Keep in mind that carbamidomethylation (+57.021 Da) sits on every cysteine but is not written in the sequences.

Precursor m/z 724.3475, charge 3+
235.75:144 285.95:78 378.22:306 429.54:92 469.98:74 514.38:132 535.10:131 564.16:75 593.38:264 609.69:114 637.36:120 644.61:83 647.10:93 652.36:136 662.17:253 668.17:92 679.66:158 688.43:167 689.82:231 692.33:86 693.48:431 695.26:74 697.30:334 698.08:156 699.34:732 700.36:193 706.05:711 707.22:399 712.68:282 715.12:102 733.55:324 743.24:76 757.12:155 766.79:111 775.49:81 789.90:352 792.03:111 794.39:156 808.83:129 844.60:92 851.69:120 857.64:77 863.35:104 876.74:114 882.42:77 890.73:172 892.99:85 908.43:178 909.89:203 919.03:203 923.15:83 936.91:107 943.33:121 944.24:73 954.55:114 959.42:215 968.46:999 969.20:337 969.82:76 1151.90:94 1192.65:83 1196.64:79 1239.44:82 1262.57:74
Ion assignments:
593.38,y(6)
706.05,y(7)
285.95,b(3)
697.30,b(8)
794.39,b(9)
733.55,b(15)(2+)
789.90,b(16)(2+)
890.73,b(18)(2+)
919.03,b(19)(2+)
968.46,b(20)(2+)
909.89,b(19)-H2O(2+)
959.42,b(20)-H2O(2+)
707.22,y(7) M+1
Best candidate: DAVAAGVIPENLDEALNSGVCG
Confidence in the match: 0.45
Alternative assignments: DAVAAGVIPENIDEALNSGVCG, probability 0.45
Precursor neutral mass: 2170.021 Da

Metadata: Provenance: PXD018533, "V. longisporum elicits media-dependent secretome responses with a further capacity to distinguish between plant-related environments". Organism(s): Verticillium longisporum. Sample details: strain: Vl43; material: culture supernatant (exoproteome); medium: simulated xylem medium; time: 4 days in test medium after 4 days pre-culture. The digest was prepared with trypsin. Mass spectrometer: LTQ Orbitrap Velos. Fragmentation method: CID. MS2 resolution: low (0.5 m/z tolerance).